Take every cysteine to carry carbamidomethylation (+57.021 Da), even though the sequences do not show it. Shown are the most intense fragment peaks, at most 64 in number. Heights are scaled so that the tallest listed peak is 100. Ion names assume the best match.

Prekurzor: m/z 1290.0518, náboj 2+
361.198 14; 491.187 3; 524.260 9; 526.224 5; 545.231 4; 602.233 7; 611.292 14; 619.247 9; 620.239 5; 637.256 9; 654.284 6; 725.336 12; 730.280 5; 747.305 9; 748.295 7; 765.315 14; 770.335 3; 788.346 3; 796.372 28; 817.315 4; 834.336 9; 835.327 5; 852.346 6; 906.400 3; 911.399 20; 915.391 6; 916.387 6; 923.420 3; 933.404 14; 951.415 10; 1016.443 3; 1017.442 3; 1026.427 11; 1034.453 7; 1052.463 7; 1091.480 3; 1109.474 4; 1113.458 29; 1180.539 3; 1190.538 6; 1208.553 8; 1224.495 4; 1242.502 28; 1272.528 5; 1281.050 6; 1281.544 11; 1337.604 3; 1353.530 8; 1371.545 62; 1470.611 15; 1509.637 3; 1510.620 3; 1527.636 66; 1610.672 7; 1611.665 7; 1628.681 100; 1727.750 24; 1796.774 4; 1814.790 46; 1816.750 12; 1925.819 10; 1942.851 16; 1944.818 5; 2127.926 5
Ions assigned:
- y2 +WR, 361.198
- y3 +Y, 524.260
- y4 +S, 611.292
- y5 +N, 725.336
- y6 +A, 796.372
- y7 +D, 911.399
- y8 +D, 1026.427
- y9 +S, 1113.458
- y10 +E, 1242.502
- y11 +E, 1371.545
- y12 +V, 1470.611
- y13 +G, 1527.636
- y14 +T, 1628.681
- y15 +V, 1727.750
- y16 +S, 1814.790
- y17 +Q, 1942.851
- y19 +GQ, 2127.926
- b7, 637.256
- b8 +Q, 765.315
- b9 +S, 852.346
- b10 +V, 951.415
- b11 +T, 1052.463
- b12 +G, 1109.474
- b13 +V, 1208.553
- b14 +E, 1337.604
- y10-18, 1224.495
- y11-18, 1353.530
- y14-18, 1610.672
- y14-17, 1611.665
- y16-18, 1796.774
- y17-17, 1925.819
- b6-18, 491.187
- b7-18, 619.247
- b8-18, 747.305
- b8-17, 748.295
- b9-18, 834.336
- b9-17, 835.327
- b10-18, 933.404
- b11-18, 1034.453
- b12-18, 1091.480
- b13-18, 1190.538
- a10, 923.420
- precursor-18(2+), 1281.050
- precursor-17(2+), 1281.544
Candidates, best first:
- YGSGSGQQSVTGVEESDDANSYWR	0.99
Modified residues: none; Calculated monoisotopic mass: 2578.0844 Da; Bonds covered: 17 of 23; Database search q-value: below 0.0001; Protein: Stromal cell-derived factor 2-like protein 1 (Sdf2l1, Q9ESP1); Organism: Mus musculus; Precursor neutral mass: 2578.089 Da

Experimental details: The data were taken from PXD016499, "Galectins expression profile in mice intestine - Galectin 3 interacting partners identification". The biological source of the sample is Mus musculus. Conditions of this sample: strain: C57BL/6; material: jejunum enterocytes. enzyme=trypsin. Dissociation method: HCD.